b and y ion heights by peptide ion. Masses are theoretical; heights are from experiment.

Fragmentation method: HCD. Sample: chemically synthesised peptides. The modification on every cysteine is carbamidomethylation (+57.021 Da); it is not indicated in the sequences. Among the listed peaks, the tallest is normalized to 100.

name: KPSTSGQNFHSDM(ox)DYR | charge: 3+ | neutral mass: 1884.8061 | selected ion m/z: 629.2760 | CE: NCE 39
m/e  INTENSITY  annotation
157.0972  6  b(3)++
175.1190  13  y(1)+
226.1550  7  b(2)+
313.1870  1  b(3)+
338.1823  100  y(2)+
414.2347  1  b(4)+
453.2092  3  y(3)+
470.1849  2  y(7)++
501.2667  1  b(5)+
600.2446  4  y(4)+
600.7405  1  y(9)++
643.7916  1  b(12)++
686.3468  3  b(7)+
693.2806  1  y(11)++
715.2715  2  y(5)+
736.7966  1  y(12)++
787.3204  1  y(13)++
800.3897  4  b(8)+
802.3036  9  y(6)+
830.8364  1  y(14)++
879.3629  1  y(15)++
939.3625  6  y(7)+
947.4581  3  b(9)+
1086.4309  2  y(8)+
1200.4739  1  y(9)+
1385.5538  1  y(11)+

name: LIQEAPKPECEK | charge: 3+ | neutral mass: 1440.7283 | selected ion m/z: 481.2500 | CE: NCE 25
m/e  INTENSITY  annotation
147.1128  1  y(1)+
227.1754  14  b(2)+
276.1554  1  y(2)+
331.6443  1  y(5)++
355.2340  2  b(3)+
395.6918  1  y(6)++
436.1860  1  y(3)+
444.2182  5  y(7)++
479.7368  8  y(8)++
484.2766  1  b(4)+
544.2581  13  y(9)++
555.3137  1  b(5)+
565.2286  1  y(4)+
608.2874  100  y(10)++
648.3187  1  b(11)++
662.2814  7  y(5)+
664.8294  31  y(11)++
790.3763  1  y(6)+
887.4291  6  y(7)+
958.4662  3  y(8)+
1087.5088  1  y(9)+

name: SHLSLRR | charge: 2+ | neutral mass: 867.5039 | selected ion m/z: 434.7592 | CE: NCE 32
m/e  INTENSITY  annotation
175.1190  60  y(1)+
225.0982  100  b(2)+
322.7137  7  y(5)++
338.1823  24  b(3)+
391.2432  17  y(6)++
425.2143  3  b(4)+
444.3041  3  y(3)+
531.3362  22  y(4)+
644.4202  23  y(5)+
694.3995  16  b(6)+

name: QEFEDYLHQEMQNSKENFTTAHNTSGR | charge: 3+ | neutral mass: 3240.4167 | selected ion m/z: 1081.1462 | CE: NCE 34
m/e  INTENSITY  annotation
175.1190  52  y(1)+
232.1404  32  y(2)+
258.1085  58  b(2)+
319.1725  26  y(3)+
405.1768  34  b(3)+
420.2201  40  y(4)+
534.2631  51  y(5)+
671.3220  94  y(6)+
742.3591  51  y(7)+
775.3713  27  y(14)++
843.4067  82  y(8)+
944.4544  100  y(9)+
1091.5228  68  y(10)+
1159.0223  34  y(20)++
1205.5658  98  y(11)+
1334.6084  59  y(12)+
1462.7034  33  y(13)+
1549.7354  27  y(14)+

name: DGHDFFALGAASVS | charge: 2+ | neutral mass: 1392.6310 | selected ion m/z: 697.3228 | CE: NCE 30
m/e  INTENSITY  annotation
106.0499  3  y(1)+
205.1183  32  y(2)+
292.1503  7  y(3)+
310.1146  6  b(3)+
363.1874  4  y(4)+
395.6614  5  b(7)++
425.1415  11  b(4)+
452.2034  14  b(8)++
480.7141  100  b(9)++
491.2460  4  y(6)+
516.2327  45  b(10)++
551.7513  7  b(11)++
572.2100  18  b(5)+
595.2673  8  b(12)++
604.3301  2  y(7)+
719.2784  27  b(6)+
790.3155  69  b(7)+
903.3995  60  b(8)+
960.4210  67  b(9)+
1031.4581  41  b(10)+
1102.4952  15  b(11)+
1189.5272  11  b(12)+

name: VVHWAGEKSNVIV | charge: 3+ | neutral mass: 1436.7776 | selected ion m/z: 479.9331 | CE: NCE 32
m/e  INTENSITY  annotation
118.0863  78  y(1)+
199.1441  9  b(2)+
231.1703  17  y(2)+
336.2030  100  b(3)+
454.2429  6  b(8)++
497.7589  9  b(9)++
522.2823  32  b(4)+
554.7803  63  b(10)++
593.3195  34  b(5)+
604.3146  43  b(11)++
650.3409  10  b(6)+
779.3835  49  b(7)+
907.4785  13  b(8)+
994.5105  4  b(9)+
1108.5535  11  b(10)+
1207.6218  3  b(11)+

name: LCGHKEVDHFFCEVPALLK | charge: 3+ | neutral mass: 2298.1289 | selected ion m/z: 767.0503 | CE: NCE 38
m/e  INTENSITY  annotation
147.1128  99  y(1)+
187.1441  7  y(3)++
260.1969  60  y(2)+
274.1220  29  b(2)+
373.2809  24  y(3)+
444.3181  10  y(4)+
468.2024  36  b(4)+
538.7507  50  b(9)++
541.3708  100  y(5)+
596.2973  17  b(5)+
612.2849  44  b(10)++
640.4392  11  y(6)+
685.8192  35  b(11)++
725.3399  13  b(6)+
765.8345  34  b(12)++
824.4083  13  b(7)+
830.3558  64  b(13)++
879.8900  37  b(14)++
929.5125  20  y(8)+
939.4353  18  b(8)+
1076.5809  30  y(9)+
1223.5626  18  b(10)+

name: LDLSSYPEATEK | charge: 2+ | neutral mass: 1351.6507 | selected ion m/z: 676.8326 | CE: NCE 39
m/e  INTENSITY  annotation
147.1128  11  y(1)+
229.1183  65  b(2)+
276.1554  9  y(2)+
337.6714  5  y(6)++
342.2024  6  b(3)+
377.2031  30  y(3)+
419.2031  1  y(7)++
429.2344  2  b(4)+
448.2402  37  y(4)+
577.2828  8  y(5)+
620.2906  1  y(11)++
674.3356  100  y(6)+
837.3989  14  y(7)+
924.4309  12  y(8)+
1011.4630  16  y(9)+
1124.5470  3  y(10)+
1239.5740  2  y(11)+

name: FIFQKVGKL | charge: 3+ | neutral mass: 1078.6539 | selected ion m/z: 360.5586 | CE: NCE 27
m/e  INTENSITY  annotation
132.1019  31  y(1)+
208.6470  3  y(4)++
260.1969  10  y(2)+
261.1598  24  b(2)+
317.2183  20  y(3)+
336.7238  8  y(6)++
410.2580  100  y(7)++
416.2867  23  y(4)+
466.8000  26  y(8)++
544.3817  52  y(5)+
672.4403  32  y(6)+
819.5087  30  y(7)+

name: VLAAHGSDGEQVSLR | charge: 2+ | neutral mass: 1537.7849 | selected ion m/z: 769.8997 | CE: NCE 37
m/e  INTENSITY  annotation
175.1190  18  y(1)+
213.1598  38  b(2)+
284.1969  26  b(3)+
288.2030  2  y(2)+
355.2340  2  b(4)+
375.2350  7  y(3)+
474.3035  4  y(4)+
492.2929  3  b(5)+
549.3143  2  b(6)+
592.7864  44  y(11)++
602.3621  11  y(5)+
628.3049  4  y(12)++
663.8235  6  y(13)++
720.3655  4  y(14)++
731.4046  3  y(6)+
751.3734  1  b(8)+
788.4261  48  y(7)+
903.4531  10  y(8)+
937.4374  2  b(10)+
990.4850  24  y(9)+
1047.5065  100  y(10)+
1065.4960  3  b(11)+
1184.5654  30  y(11)+
1255.6025  10  y(12)+
1326.6396  11  y(13)+

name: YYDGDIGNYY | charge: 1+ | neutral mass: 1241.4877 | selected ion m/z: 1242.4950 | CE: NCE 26
m/e  INTENSITY  annotation
327.1339  19  b(2)+
345.1445  15  y(2)+
442.1609  21  b(3)+
459.1874  5  y(3)+
499.1823  15  b(4)+
516.2089  6  y(4)+
614.2093  100  b(5)+
629.2930  35  y(5)+
727.2933  68  b(6)+
744.3199  3  y(6)+
784.3148  42  b(7)+
801.3414  10  y(7)+
898.3577  69  b(8)+
916.3683  11  y(8)+
1061.4210  94  b(9)+
1079.4316  4  y(9)+